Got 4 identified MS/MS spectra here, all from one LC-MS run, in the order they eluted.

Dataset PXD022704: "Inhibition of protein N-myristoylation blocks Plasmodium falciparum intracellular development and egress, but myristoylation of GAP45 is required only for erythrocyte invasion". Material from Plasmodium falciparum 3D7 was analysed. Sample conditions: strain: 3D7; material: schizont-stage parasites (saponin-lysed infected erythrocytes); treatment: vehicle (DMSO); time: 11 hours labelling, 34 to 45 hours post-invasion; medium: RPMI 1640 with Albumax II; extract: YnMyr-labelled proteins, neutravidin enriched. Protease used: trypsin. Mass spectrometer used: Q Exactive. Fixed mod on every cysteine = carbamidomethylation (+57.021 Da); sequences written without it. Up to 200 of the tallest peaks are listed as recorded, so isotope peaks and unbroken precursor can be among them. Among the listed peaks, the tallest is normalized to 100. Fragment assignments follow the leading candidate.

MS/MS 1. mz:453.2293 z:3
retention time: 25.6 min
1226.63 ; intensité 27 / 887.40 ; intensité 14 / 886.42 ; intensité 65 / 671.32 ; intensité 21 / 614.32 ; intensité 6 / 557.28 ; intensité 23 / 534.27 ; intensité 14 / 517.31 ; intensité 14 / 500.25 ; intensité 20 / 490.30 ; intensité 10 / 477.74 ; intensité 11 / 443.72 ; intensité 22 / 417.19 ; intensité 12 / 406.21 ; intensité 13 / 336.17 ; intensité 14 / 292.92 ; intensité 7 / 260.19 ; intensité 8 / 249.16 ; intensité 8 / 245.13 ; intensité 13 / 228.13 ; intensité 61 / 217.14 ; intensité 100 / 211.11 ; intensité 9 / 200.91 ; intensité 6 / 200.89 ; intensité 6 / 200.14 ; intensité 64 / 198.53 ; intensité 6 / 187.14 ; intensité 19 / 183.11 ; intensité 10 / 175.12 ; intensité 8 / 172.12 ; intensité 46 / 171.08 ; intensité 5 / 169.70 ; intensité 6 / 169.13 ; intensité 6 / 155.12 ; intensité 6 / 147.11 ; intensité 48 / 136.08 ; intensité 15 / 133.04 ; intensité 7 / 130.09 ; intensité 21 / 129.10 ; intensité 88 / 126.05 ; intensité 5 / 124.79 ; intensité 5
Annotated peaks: y1 = 147.11; y3 = 406.21; y4 = 534.27; y5 = 671.32; y5++ = 336.17; y7 = 886.42; y7++ = 443.72; y8++ = 500.25; y9++ = 557.28; y10 = 1226.63; b2 = 245.13; y1-H2O = 129.10; y1-NH3 = 130.09; a2 = 217.14; LN-CO internal = 200.14; LN internal = 228.13; immonium C(cam) = 133.04
Putative IDs:
1. MLNISQHQCVK (0.99)
Explained intensity: 71%; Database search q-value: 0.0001

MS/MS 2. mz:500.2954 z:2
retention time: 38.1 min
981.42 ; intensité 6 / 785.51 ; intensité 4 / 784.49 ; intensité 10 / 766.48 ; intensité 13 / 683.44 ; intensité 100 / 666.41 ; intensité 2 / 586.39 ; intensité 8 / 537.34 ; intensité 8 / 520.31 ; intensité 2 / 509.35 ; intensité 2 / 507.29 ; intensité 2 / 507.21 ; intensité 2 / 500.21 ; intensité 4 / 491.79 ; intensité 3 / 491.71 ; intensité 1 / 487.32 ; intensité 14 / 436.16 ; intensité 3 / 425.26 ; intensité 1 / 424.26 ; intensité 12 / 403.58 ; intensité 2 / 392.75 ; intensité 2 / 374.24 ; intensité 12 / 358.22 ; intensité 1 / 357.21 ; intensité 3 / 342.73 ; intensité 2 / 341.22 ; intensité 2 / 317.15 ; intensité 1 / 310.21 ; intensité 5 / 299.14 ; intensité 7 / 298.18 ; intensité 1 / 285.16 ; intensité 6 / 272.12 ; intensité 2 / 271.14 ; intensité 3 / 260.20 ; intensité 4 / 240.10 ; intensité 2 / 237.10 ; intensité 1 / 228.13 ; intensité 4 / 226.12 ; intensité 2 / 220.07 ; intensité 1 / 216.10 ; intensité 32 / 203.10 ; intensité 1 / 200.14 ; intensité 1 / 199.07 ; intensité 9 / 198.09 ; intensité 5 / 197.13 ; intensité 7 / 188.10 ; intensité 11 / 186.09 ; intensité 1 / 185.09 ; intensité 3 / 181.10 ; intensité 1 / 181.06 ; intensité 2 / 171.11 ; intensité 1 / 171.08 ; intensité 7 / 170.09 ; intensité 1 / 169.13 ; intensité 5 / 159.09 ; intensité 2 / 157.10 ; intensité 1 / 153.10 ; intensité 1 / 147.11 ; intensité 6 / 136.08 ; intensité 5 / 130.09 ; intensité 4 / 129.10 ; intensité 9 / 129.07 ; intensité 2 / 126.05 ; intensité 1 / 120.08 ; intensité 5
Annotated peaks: y1 = 147.11; y2 = 260.20; y3 = 374.24; y4 = 487.32; y5 = 586.39; y6 = 683.44; y7 = 784.49; y7++ = 392.75; b2 = 216.10; b3 = 317.15; y1-H2O = 129.10; y1-NH3 = 130.09; y3-NH3 = 357.21; y6-NH3 = 666.41; y7-H2O = 766.48; b2-H2O = 198.09; b2-NH3 = 199.07; b3-H2O = 299.14; a2 = 188.10; PV-CO internal = 169.13; TT-H2O internal = 185.09; PV internal = 197.13; IN-CO internal = 200.14; TT internal = 203.10; IN internal = 228.13; TPV internal = 298.18; PVI internal = 310.21; INL internal = 341.22; PVIN internal = 424.26; PVINL internal = 537.34; y3-NH3 isotope = 358.22; PVIN internal isotope = 425.26
Putative IDs:
1. NTTPVINLK (0.99)
Explained intensity: 79%; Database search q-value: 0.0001

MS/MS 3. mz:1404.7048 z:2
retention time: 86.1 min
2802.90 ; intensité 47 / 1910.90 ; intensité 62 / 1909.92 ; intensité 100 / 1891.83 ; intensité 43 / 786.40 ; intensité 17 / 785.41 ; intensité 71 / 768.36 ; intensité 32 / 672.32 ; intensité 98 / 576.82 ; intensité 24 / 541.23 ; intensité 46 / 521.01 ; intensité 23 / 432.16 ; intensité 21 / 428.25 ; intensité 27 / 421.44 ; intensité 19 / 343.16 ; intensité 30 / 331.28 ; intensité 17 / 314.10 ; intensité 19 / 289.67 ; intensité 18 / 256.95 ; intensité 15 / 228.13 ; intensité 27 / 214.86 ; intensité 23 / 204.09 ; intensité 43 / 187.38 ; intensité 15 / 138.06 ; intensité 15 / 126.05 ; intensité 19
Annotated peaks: y4 = 428.25; y17 = 1910.90; b2 = 228.13; b3 = 343.16; b6 = 672.32; b7 = 785.41; b5-H2O = 541.23; b7-NH3 = 768.36; b7 isotope = 786.40
Putative IDs:
1. NIDSEIILPENVETEEIIDDVPSPK (0.90)
Explained intensity: 47%; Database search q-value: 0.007

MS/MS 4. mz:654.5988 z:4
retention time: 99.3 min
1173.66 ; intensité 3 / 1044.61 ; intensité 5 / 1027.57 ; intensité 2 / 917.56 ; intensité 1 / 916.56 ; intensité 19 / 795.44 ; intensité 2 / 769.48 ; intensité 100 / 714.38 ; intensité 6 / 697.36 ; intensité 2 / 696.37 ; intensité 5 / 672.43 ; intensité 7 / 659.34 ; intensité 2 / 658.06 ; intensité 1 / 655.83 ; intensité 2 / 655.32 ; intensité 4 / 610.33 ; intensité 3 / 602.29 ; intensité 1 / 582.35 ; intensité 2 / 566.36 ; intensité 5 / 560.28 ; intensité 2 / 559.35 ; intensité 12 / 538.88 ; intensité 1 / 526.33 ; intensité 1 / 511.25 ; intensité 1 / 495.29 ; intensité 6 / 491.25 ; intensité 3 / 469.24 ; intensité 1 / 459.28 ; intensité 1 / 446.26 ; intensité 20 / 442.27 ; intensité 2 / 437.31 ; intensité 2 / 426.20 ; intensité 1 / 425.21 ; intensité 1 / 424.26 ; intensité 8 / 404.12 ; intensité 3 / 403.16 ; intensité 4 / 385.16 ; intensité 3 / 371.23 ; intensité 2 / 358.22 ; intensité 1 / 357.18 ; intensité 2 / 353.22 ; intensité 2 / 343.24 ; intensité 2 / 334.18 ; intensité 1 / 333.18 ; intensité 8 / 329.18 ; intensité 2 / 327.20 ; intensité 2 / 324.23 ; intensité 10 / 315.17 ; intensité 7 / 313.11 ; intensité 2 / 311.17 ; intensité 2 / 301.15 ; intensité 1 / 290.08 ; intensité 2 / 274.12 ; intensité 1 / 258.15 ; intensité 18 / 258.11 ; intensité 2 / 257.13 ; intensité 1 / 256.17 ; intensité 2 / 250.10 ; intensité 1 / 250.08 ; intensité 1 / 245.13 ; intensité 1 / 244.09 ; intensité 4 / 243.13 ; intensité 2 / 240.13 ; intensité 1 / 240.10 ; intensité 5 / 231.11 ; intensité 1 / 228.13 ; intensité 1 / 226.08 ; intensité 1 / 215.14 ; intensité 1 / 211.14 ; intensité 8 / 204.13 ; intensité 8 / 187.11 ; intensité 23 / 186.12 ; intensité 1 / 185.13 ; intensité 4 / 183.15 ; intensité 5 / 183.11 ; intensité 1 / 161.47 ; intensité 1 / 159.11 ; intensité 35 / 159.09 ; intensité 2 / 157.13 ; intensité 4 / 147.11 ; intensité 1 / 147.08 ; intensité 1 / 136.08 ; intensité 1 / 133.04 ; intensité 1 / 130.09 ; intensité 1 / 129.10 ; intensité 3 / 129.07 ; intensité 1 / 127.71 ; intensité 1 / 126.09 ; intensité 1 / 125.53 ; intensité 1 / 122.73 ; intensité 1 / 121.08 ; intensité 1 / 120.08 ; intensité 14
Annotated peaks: y1 = 147.11; y2 = 204.13; y3 = 333.18; y4 = 446.26; y5 = 559.35; y6 = 672.43; y7 = 769.48; y8 = 916.56; y9 = 1044.61; y10 = 1173.66; b2 = 187.11; b3 = 258.15; b4 = 371.23; b5 = 442.27; b8 = 714.38; y1-H2O = 129.10; y1-NH3 = 130.09; y2-H2O = 186.12; y3-H2O = 315.17; y9-NH3 = 1027.57; b3-H2O = 240.13; b4-H2O = 353.22; b5-H2O = 424.26; b6-H2O = 495.29; b7-NH3 = 610.33; b8-H2O = 696.37; b8-NH3 = 697.36; b9-H2O = 795.44; a2 = 159.11; a4 = 343.24; AI-CO internal = 157.13; PL-CO internal = 183.15; AI internal = 185.13; PL internal = 211.14; LE-CO internal = 215.14; NE-H2O internal = 226.08; LN internal = 228.13; EQ-H2O internal = 240.10; LE internal = 243.13; NE internal = 244.09; FP internal = 245.13; AIA internal = 256.17; AAN internal = 257.13; EQ internal = 258.11; CL internal = 274.12; EC internal = 290.08; NSV internal = 301.15; PLI internal = 324.23; VLN internal = 327.20; LNE internal = 357.18; FPL internal = 358.22; ECL-H2O internal = 385.16; ECL internal = 403.16; NEC internal = 404.12; PLIL internal = 437.31; PLILE internal = 566.36; immonium C(cam) = 133.04; y3 isotope = 334.18; y8 isotope = 917.56
Putative IDs:
1. SVAIAANSVLNECLEQFPLILEGK (0.99)
Explained intensity: 88%; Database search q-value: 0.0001